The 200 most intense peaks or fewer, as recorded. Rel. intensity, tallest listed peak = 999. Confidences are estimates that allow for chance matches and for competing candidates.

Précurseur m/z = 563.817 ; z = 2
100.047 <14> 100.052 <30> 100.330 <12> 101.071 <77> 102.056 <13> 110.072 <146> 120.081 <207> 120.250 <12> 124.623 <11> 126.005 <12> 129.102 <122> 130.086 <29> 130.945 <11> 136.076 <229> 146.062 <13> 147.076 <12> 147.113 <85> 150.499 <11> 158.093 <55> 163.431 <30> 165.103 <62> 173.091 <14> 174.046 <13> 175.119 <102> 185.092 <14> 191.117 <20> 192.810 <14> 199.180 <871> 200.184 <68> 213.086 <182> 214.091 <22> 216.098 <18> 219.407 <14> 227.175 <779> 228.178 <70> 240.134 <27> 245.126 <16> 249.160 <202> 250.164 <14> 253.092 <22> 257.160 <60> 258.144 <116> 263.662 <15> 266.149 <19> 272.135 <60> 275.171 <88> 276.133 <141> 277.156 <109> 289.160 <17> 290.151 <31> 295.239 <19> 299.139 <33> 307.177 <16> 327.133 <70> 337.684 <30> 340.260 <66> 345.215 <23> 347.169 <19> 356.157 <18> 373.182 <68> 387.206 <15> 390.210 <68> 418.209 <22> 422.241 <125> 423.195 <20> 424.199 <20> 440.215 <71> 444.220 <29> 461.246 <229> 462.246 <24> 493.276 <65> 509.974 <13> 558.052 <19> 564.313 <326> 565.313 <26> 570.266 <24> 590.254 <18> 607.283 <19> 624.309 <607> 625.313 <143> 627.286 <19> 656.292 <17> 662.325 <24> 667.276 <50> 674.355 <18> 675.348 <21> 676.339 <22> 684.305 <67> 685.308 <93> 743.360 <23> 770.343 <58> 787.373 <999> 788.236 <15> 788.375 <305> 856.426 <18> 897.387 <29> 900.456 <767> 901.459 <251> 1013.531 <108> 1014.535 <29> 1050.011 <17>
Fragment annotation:
* 136.076 = imm. Y
* 158.093 = y1-NH3
* 173.091 = internal AT
* 175.119 = y1
* 199.180 = a2
* 200.184 = a2 isotope
* 216.098 = internal TN
* 227.175 = b2
* 228.178 = b2 isotope
* 249.160 = internal IY-CO
* 250.164 = internal IY-CO isotope
* 272.135 = y2-NH3
* 277.156 = internal IY
* 289.160 = y2
* 299.139 = internal YY-CO
* 327.133 = internal YY
* 340.260 = b3
* 373.182 = y3-NH3
* 390.210 = y3
* 440.215 = internal IYY
* 444.220 = y4-NH3
* 461.246 = y4
* 462.246 = y4 isotope
* 607.283 = y5-NH3
* 624.309 = y5
* 625.313 = y5 isotope
* 770.343 = y6-NH3
* 787.373 = y6
* 788.375 = y6 isotope
* 900.456 = y7
* 901.459 = y7 isotope
First choice: LLIYYATNR 99%
Modifications: none
Elemental formula: C53H83N13O14
Calculated mass: 1125.6182 Da
Explained intensity: 67%
Backbone bonds with an ion: 7 of 8
Measured neutral mass: 1125.619 Da
Order taken from the database: none
Further peaks fit a co-eluting peptide: LGHDFNPDVQAAFQK (3+, m/z 562.95): y1 147.113, y2 275.171, y3 422.241, b4 423.195, y4 493.276, y5 564.313, b5 570.266, b6 684.305

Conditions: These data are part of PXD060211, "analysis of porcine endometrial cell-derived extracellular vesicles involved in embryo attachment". Species sampled: Sus scrofa domesticus. The proteins were cleaved with trypsin. Mass spectrometer: Q Exactive.